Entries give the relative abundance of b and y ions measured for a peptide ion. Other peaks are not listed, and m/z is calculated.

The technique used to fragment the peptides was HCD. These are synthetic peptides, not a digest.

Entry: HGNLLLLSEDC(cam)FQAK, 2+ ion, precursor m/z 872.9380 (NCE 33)
147.113 25 y1
195.088 100 b2
218.150 38 y2
309.131 66 b3
346.208 21 y3
422.215 80 b4
424.753 2 b8^2
493.277 21 y4
535.299 93 b5
546.788 2 b10^2
648.383 75 b6
653.308 42 y5
761.467 52 b7
768.334 20 y6
848.499 9 b8
897.377 16 y7
977.541 6 b9
984.409 64 y8
1092.568 16 b10
1097.493 52 y9
1210.577 52 y10
1252.599 12 b11
1323.661 29 y11
1399.667 7 b12
1436.745 10 y12
1527.726 5 b13
1550.788 14 y13
1598.763 4 b14
1607.810 13 y14

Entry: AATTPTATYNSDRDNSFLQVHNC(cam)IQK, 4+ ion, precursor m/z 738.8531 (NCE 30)
143.081 14 b2
147.113 9 y1
244.129 14 b3
275.171 2 y2
300.157 2 y7^3
345.177 3 b4
388.255 1 y3
400.198 7 y6^2
513.761 2 y8^2
548.286 2 y4
570.303 5 y9^2
662.329 9 y5
692.329 3 y17^3
744.375 3 y12^2
746.683 2 y18^3
780.366 5 y19^3
799.388 18 y6
804.045 15 y20^3
837.728 21 y21^3
870.078 100 y22^3
898.456 13 y7
903.761 10 y23^3
937.444 5 y24^3
937.452 5 y15^2
1026.515 7 y8
1037.990 6 y17^2
1119.521 8 y18^2
1170.045 9 y19^2
1205.564 11 y20^2
1256.088 8 y21^2
1304.614 7 y22^2

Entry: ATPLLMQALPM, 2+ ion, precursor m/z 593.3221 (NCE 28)
150.058 6 y1
173.092 4 b2
247.111 100 y2
360.195 3 y3
383.229 5 b4
496.313 4 b5
559.291 2 y5
627.353 3 b6
826.449 8 b8
939.533 4 b9

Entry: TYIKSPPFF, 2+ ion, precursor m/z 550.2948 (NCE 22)
166.086 46 y1
265.118 55 b2
313.155 5 y2
345.695 4 b6^2
378.202 9 b3
394.221 20 b7^2
410.207 5 y3
467.755 9 b8^2
499.771 5 y8^2
506.297 8 b4
507.260 12 y4
593.329 8 b5
594.292 10 y5
690.382 7 b6
722.387 26 y6
787.435 3 b7
835.471 100 y7
934.503 41 b8
998.535 3 y8

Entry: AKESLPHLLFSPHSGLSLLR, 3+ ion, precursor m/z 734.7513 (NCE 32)
175.119 19 y1
200.139 32 b2
329.182 19 b3
382.208 9 b7^2
416.214 6 b4
438.751 7 b8^2
441.761 19 y8^2
488.319 7 y4
490.288 30 y9^2
495.293 7 b9^2
529.298 23 b5
533.804 10 y10^2
601.403 3 y5
607.338 7 y11^2
626.351 6 b6
658.425 18 y6
663.880 8 y12^2
720.422 14 y13^2
729.399 16 b13^2
745.457 47 y7
763.410 6 b7
788.952 25 y14^2
837.478 100 y15^2
876.494 9 b8
882.516 19 y8
894.020 8 y16^2
901.483 4 b17^2
937.536 14 y17^2
979.568 53 y9
989.578 5 b9
1002.057 26 y18^2
1066.600 35 y10
1136.646 3 b10
1213.669 35 y11
1223.678 11 b11
1326.753 32 y12
1439.837 18 y13

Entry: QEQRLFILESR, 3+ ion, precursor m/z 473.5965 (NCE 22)
175.119 3 y1
252.642 17 y4^2
258.108 3 b2
262.151 21 y2
271.638 1 b4^2
309.184 12 y5^2
328.180 5 b5^2
382.719 2 y6^2
391.194 41 y3
401.714 16 b6^2
458.256 11 b7^2
504.278 100 y4
514.798 3 b8^2
517.311 7 y8^2
579.319 2 b9^2
581.341 29 y9^2
617.362 58 y5
622.835 1 b10^2
645.862 12 y10^2
655.352 5 b5
764.430 11 y6
802.421 11 b6
915.505 3 b7

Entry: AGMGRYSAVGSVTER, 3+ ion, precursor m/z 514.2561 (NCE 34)
129.066 8 b2
175.119 33 y1
304.162 4 y2
405.209 34 y3
473.229 3 b5
504.278 16 y4
591.310 37 y5
619.303 2 b13^2
636.292 4 b6
641.331 24 y12^2
648.331 100 y6
706.851 14 y13^2
723.324 13 b7
735.362 27 y14^2
747.400 16 y7
794.361 52 b8
818.437 4 y8
893.430 7 b9
1037.483 3 b11